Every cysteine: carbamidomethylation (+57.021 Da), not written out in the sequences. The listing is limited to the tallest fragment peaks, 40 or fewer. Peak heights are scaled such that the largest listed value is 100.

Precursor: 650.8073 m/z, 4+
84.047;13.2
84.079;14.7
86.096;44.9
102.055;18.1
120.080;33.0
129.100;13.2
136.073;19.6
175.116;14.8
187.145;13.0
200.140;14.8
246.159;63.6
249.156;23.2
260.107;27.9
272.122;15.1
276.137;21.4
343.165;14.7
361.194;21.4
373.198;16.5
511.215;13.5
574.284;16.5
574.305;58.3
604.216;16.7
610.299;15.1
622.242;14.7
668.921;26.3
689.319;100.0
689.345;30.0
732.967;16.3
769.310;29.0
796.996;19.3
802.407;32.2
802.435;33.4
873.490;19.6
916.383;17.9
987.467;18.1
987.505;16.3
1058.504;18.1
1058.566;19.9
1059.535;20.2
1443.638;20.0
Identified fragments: 86.10: immonium L/I, 120.08: immonium F, 136.07: immonium Y, 175.12: y1+, 246.16: y2+, 249.16: a2+, 272.12: int. DGV, 276.14: int. FQ, 574.28: y5+, 604.22: b5-H2O+, 622.24: b5+, 689.32: y6+, 769.31: b6+, 802.41: y7+, 916.38: b7+, 987.47: y9+, 1058.50: y10+
Peptide call: IYDDDFFQNLDGVANALDNVDAR - high
PTMs: none
Share of listed intensity explained: 51%
Cleavages seen: 10 of 22
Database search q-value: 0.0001
Protein match: Ubiquitin-like modifier-activating enzyme 1 (UBA1, P22314)
Residues: 559-581
Precursor neutral mass: 2599.200 Da
Order not shown by the fragments: I1-D5, Q8-V13, N15-A16, N19-D21

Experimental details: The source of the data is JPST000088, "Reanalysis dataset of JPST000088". Species sampled: Homo sapiens. Cleavage enzyme: trypsin. Data were collected on TripleTOF 5600.